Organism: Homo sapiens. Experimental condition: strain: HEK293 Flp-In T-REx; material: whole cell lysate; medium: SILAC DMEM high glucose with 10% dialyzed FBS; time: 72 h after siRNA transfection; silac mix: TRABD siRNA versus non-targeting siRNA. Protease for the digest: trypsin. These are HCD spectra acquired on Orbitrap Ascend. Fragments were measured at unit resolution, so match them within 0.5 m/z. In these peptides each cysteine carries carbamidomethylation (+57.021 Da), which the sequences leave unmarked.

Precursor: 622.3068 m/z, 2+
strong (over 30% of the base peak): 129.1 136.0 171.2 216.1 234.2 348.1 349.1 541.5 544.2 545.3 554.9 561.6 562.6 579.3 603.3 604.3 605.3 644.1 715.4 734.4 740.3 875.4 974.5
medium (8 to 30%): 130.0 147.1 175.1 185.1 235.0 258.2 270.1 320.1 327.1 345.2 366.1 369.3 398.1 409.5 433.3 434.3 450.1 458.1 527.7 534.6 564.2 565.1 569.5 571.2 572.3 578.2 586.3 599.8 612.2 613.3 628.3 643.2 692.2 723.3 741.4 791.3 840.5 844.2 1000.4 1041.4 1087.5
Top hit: VAVVCSSNQNR(+10) (99%)
Formula: C42[13C]6H84N14[15N]4O18S
Error: -1.9 ppm
Matched intensity: 22%
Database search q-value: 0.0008
Protein: RNA polymerase II subunit A C-terminal domain phosphatase SSU72 (SSU72, Q9NP77)
Location: 8-18
Species: Homo sapiens
Neutral mass: 1242.599 Da
Peaks accounted for: b2 (171.2), y1 (185.1), b3 (270.1), b4 (369.3), y4 (541.5), parent-H2O++ (613.3), y5 (628.3), y6 (715.4), y7 (875.4), y8 (974.5), b10-H2O (1041.4)